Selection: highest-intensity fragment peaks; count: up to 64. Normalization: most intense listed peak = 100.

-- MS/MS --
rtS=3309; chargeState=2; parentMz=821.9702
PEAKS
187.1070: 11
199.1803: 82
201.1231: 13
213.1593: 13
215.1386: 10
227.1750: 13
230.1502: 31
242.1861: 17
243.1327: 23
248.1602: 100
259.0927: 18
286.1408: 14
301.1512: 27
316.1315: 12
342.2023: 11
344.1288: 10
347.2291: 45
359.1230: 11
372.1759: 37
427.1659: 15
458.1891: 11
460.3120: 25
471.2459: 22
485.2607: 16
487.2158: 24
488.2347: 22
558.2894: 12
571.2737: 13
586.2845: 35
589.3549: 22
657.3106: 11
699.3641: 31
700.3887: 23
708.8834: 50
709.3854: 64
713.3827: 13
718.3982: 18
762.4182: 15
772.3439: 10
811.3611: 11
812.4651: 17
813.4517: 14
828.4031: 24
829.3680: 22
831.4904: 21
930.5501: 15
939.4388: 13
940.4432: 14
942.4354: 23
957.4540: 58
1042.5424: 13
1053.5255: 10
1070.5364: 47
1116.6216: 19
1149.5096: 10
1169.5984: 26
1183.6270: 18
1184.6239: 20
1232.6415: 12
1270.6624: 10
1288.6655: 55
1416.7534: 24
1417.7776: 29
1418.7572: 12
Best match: LIKGDGEVLEEIVTK, probability 0.99
Modifications: none; Precursor error: +4.2 ppm; Share of listed intensity explained: 61%; Bond coverage: 10 of 14; Source protein: ADP-ribosylation factor-like protein 6-interacting protein 4 (ARL6IP4, Q66PJ3); Location: 197-211
Fragment matches:
199.1803  a2
201.1231  int. VT
213.1593  int. VL
215.1386  int. LE-CO
227.1750  b2
230.1502  y2-H2O
242.1861  int. IK
243.1327  int. LE
248.1602  y2
259.0927  int. EE
286.1408  int. GEV
301.1512  int. KGD
342.2023  int. EVL
347.2291  y3
372.1759  int. LEE
460.3120  y4
471.2459  int. EVLE
485.2607  int. LEEI
589.3549  y5
700.3887  y6-H2O
708.8834  y13++
709.3854  y13++ isotope
713.3827  b7
718.3982  y6
813.4517  precursor-NH3++
831.4904  y7
930.5501  y8
1116.6216  y10
1183.6270  b11
1184.6239  b11 isotope
1270.6624  y12-H2O
1288.6655  y12
1416.7534  y13

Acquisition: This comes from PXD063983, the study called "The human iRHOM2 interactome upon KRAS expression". Species sampled: Homo sapiens. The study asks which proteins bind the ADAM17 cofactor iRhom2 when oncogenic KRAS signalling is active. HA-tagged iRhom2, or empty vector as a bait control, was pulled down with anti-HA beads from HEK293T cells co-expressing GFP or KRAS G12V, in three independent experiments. The sample: material: cells (anti-HA immunoprecipitate); genotype: empty vector; treatment: KRAS G12V expression; medium: DMEM high glucose with 10% FBS; extract: anti-HA pull-down, on-bead tryptic digest. The proteins had been digested by trypsin. Data were collected with HCD fragmentation on Q Exactive.